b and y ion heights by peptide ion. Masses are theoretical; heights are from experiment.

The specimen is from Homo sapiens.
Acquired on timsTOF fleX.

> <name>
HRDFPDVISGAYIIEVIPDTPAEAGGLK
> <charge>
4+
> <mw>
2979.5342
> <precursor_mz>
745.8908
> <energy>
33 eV
Peak,m/z (Th),norm. int.,label
1,374.240,399,y4
2,384.675,362,b6++
3,434.209,388,b7++
4,490.751,239,b8++
5,528.272,399,y11++
6,534.267,590,b9++
7,556.263,186,b4
8,562.778,356,b10++
9,574.320,298,y6
10,584.814,410,y12++
11,598.296,713,b11++
12,645.357,261,y7
13,679.828,447,b12++
14,736.370,617,b13++
15,742.409,500,y8
16,768.342,192,b6
17,792.912,319,b14++
18,843.457,197,y9
19,857.433,718,b15++
20,867.411,388,b7
21,906.968,463,b16++
22,958.484,229,y10
23,963.510,351,b17++
24,980.495,149,b8
25,1055.537,1000,y11
26,1057.573,101,y21++
27,1124.548,53,b10
28,1168.600,112,b21++
29,1168.621,48,y12
30,1195.585,340,b11
31,1267.689,106,y13
32,1332.669,218,b25++
33,1358.649,101,b12
END

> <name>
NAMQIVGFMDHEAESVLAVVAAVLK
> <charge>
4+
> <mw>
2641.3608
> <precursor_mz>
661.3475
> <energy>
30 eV
Peak,m/z (Th),norm. int.,label
1,442.302,655,y9++
2,445.186,738,b4
3,501.340,1000,y5
4,600.408,500,y6
5,657.339,226,b6
6,699.476,810,y7
7,768.443,476,y15++
8,770.513,536,y8
9,787.342,964,b14++
10,830.858,774,b15++
11,883.598,464,y9
12,982.666,107,y10
13,993.522,607,y19++
END

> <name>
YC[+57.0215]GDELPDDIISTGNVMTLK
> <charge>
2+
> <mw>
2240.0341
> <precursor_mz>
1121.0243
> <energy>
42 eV
Peak,m/z (Th),norm. int.,label
1,492.285,613,y4
2,591.353,436,y5
3,625.192,807,b5
4,738.276,1000,b6
5,762.418,468,y7
6,950.498,871,y9
7,1063.582,355,y10
8,1176.666,791,y11
9,1291.693,581,y12
10,1378.583,145,b12
11,1503.772,145,y14
END

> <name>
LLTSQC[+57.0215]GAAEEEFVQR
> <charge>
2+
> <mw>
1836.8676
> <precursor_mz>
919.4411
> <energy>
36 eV
Peak,m/z (Th),norm. int.,label
1,303.178,712,y2
2,402.246,1000,y3
3,543.314,675,b5
4,549.314,650,y4
5,678.357,837,y5
6,703.344,150,b6
7,831.403,850,b8
8,902.440,337,b9
9,936.442,675,y7
10,1007.479,150,y8
11,1031.483,275,b10
12,1135.538,325,y10
13,1160.525,225,b11
14,1295.568,488,y11
15,1611.707,112,y14
END